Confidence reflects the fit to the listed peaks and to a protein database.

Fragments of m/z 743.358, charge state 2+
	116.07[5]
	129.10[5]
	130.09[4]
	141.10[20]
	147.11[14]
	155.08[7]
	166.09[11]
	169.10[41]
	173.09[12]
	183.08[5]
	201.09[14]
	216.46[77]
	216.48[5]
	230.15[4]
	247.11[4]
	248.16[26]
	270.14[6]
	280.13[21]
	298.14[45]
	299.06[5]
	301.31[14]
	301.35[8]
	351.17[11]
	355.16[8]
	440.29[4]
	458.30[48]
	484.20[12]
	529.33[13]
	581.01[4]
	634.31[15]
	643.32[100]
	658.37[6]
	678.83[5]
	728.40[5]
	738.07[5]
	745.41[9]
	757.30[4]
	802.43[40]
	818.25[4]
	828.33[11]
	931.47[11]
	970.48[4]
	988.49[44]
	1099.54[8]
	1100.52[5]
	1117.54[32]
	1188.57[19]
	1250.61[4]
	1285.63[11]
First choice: EAPAEGEGSEAPITK
Confidence in the match: 99%
Also possible: nothing close
Matched intensity: 79%; Cleavages seen: 13 of 14; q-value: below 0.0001; Source protein: SH3 and PX domain-containing protein 2A (Sh3pxd2a, O89032); Residues: 360-374; Measured neutral mass: 1484.701 Da; Stretches of unproven order: P12-I13
Fragment ions:
	116.07[5] <n/a>
	129.10[5] <y1-H2O>
	130.09[4] <y1-NH3>
	141.10[20] <int. AP-CO>
	147.11[14] <y1>
	155.08[7] <n/a>
	166.09[11] <n/a>
	169.10[41] <int. AP>
	173.09[12] <a2>
	183.08[5] <b2-H2O>
	201.09[14] <b2>
	216.46[77] <n/a>
	216.48[5] <n/a>
	230.15[4] <y2-H2O>
	247.11[4] <n/a>
	248.16[26] <y2>
	270.14[6] <a3>
	280.13[21] <b3-H2O>
	298.14[45] <b3>
	299.06[5] <n/a>
	301.31[14] <n/a>
	301.35[8] <n/a>
	351.17[11] <b4-H2O>
	355.16[8] <int. PAEG>
	440.29[4] <y4-H2O>
	458.30[48] <y4>
	484.20[12] <int. PAEGE>
	529.33[13] <y5>
	581.01[4] <n/a>
	634.31[15] <y13-H2O++>
	643.32[100] <y13++>
	658.37[6] <y6>
	678.83[5] <y14++>
	728.40[5] <n/a>
	738.07[5] <n/a>
	745.41[9] <y7>
	757.30[4] <n/a>
	802.43[40] <y8>
	818.25[4] <n/a>
	828.33[11] <b9>
	931.47[11] <y9>
	970.48[4] <y10-H2O>
	988.49[44] <y10>
	1099.54[8] <n/a>
	1100.52[5] <y11-NH3>
	1117.54[32] <y11>
	1188.57[19] <y12>
	1250.61[4] <n/a>
	1285.63[11] <y13>

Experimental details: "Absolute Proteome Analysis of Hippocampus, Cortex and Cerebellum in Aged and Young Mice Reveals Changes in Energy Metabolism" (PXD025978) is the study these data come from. Species: Mus musculus. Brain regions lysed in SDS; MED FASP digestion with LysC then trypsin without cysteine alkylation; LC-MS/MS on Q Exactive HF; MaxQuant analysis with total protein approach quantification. Proteolysis was carried out with trypsin. Run on Q Exactive HF, fragmented with HCD.